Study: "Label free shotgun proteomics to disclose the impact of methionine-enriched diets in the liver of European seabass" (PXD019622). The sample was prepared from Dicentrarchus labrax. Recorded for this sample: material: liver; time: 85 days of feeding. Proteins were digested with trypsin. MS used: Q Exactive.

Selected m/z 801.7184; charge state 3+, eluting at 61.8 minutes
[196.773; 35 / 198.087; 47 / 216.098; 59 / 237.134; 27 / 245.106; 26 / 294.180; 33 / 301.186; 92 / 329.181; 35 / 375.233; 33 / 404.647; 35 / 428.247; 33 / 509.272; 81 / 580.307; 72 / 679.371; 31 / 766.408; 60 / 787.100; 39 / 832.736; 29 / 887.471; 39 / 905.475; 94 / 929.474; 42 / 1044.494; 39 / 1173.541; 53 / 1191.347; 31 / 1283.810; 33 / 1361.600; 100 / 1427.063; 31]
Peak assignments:
b3-H2O	198.087
b3	216.098
VH internal	237.134
y2	294.180
a4	301.186
b4	329.181
b5	428.247
y4	509.272
y5	580.307
y6	679.371
y7	766.408
b10-H2O	887.471
b10	905.475
y8	929.474
y9	1044.494
y10	1173.541
y12	1361.600
Matches:
1. GTGLVHTAPAHGMEDYSVASQFK (prob. 0.99)
Formula: C105H159N29O34S
Calculated monoisotopic mass: 2402.1325 Da
Precursor mass error: +0.4 ppm
Cleavages seen: 13 of 22
Source protein: Isoleucine--tRNA ligase, mitochondrial (iars2, A0A8C4GS66)
Residues the ladder does not order: G1-G3, H6-A10, G12-M13, S20-Q21, F22-K23